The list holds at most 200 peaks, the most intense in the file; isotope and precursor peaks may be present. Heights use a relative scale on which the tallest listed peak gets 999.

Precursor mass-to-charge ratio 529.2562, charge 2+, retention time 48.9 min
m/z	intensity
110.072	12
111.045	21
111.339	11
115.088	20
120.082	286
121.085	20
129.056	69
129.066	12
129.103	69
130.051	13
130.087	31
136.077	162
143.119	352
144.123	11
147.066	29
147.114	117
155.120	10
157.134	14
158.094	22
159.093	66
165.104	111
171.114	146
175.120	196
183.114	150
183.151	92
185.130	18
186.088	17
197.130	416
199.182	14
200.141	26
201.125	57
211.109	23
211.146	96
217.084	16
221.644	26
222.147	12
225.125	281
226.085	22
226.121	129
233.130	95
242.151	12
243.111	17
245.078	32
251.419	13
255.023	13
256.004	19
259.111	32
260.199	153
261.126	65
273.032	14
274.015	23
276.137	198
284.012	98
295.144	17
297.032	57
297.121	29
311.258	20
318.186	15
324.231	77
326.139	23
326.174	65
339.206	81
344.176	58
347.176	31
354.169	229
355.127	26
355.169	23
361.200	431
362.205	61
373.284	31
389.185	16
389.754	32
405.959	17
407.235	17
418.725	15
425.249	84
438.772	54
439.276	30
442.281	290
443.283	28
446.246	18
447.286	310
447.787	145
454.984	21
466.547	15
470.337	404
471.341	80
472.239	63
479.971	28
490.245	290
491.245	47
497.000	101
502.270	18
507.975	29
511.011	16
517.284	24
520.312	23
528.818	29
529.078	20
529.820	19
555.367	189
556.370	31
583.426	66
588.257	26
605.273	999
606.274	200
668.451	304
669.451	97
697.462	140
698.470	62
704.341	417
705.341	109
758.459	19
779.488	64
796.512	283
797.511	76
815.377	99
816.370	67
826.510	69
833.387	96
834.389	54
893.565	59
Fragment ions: y1 = 175.120, y2 = 361.200, y3 = 490.245, y4 = 605.273, y5 = 704.341, y6 = 833.387, b2 = 225.125, b3 = 354.169, y1-NH3 = 158.094, y2-NH3 = 344.176, y3-H2O = 472.239, y6-H2O = 815.377, a2 = 197.130, a3 = 326.174, W immonium = 159.093, b3 iso1 = 355.169, y2 iso1 = 362.205, y3 iso1 = 491.245, y4 iso1 = 606.274, y5 iso1 = 705.341, y6 iso1 = 834.389
Likeliest peptide: (-17.03)-QLEVDEWR - almost certain, 99%
Formula: C47H68N12O16; Theoretical neutral mass: 1056.4876 Da; Backbone bonds with an ion: 6 of 7; Protein match: RUS family member 1 (RUSF1, Q96GQ5); Protein positions: 449-456; Organism: Homo sapiens; Precursor neutral mass: 1056.498 Da; Residues whose order the peaks leave open: Q1-L2

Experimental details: Origin (species): Homo sapiens. These are HCD spectra.